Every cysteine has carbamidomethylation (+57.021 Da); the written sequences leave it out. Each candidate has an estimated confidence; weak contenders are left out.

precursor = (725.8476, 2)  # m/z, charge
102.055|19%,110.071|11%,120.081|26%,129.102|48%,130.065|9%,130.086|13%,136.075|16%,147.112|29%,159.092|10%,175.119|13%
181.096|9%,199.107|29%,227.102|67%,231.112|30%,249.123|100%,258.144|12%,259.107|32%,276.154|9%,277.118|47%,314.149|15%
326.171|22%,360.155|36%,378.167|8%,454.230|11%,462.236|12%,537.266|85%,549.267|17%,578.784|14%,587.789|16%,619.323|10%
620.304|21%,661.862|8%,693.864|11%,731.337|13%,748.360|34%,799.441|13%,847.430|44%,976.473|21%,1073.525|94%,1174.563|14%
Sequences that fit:
1) EFTPEVQASWQ[Deamidated]K, 0.99
PTMs: deamidation on Q11
Molecular formula: C66H95N15O22
Peak labels: 102.055 [a1], 120.081 [imm(F)], 129.102 [y1-H2O], 130.086 [y1-NH3], 147.112 [y1], 159.092 [imm(W)], 181.096 [internal-TP-H2O], 199.107 [internal-TP], 227.102 [internal-PE], 249.123 [a2], 258.144 [y2-H2O], 259.107 [b2-H2O], 276.154 [y2], 277.118 [b2], 326.171 [internal-PEV], 360.155 [b3-H2O], 378.167 [b3], 454.230 [internal-PEVQ], 462.236 [y3], 537.266 [y9++], 549.267 [y4], 578.784 [y10-H2O++], 587.789 [y10++], 620.304 [y5], 731.337 [y6-NH3], 748.360 [y6], 847.430 [y7], 976.473 [y8], 1073.525 [y9], 1174.563 [y10]

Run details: Source species: Homo sapiens. Sample conditions: strain: primary erythroid progenitor (CFU-E) cells; material: whole cell lysate; clinical group: healthy donor; treatment: unstimulated, growth factor deprived; method: label-free LC-MS/MS, Q Exactive. Peptides were produced with trypsin as the protease. Ions fragmented via HCD.